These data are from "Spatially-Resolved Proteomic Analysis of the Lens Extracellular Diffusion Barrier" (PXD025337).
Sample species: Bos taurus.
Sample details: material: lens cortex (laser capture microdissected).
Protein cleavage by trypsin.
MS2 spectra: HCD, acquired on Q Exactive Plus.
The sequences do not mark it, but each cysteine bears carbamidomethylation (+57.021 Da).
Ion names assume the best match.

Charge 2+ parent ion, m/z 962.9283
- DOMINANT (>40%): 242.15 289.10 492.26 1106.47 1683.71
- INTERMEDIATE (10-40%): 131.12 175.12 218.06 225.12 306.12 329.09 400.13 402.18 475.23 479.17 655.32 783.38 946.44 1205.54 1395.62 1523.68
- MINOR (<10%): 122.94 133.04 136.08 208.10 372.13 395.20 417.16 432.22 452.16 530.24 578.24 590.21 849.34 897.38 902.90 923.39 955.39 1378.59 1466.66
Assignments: 175.12: y(1); 395.20: y(3); 492.26: y(4); 655.32: y(5); 783.38: y(6); 946.44: y(7); 1106.47: y(8); 1205.54: y(9); 1395.62: y(10); 1466.66: y(11); 1523.68: y(12); 1683.71: y(13); 242.15: b(2); 402.18: b(3); 530.24: b(5); 475.23: y(4)-NH3; 1378.59: y(10)-NH3; 225.12: b(2)-NH3; 218.06: int(CG); 289.10: int(QC); 417.16: int(QCGA); 452.16: int(CYQ); 479.17: int(CGAW(+3.99)); 133.04: Imm-C(cam); 136.08: Imm-Y
Top hit: IQCGAW(+3.99)VCYQYPGYR [0.90]
Explained intensity: 84%
Cleavages seen: 12 of 14
Precursor neutral mass: 1923.842 Da
Residues whose order the peaks leave open: I1-Q2, G13-Y14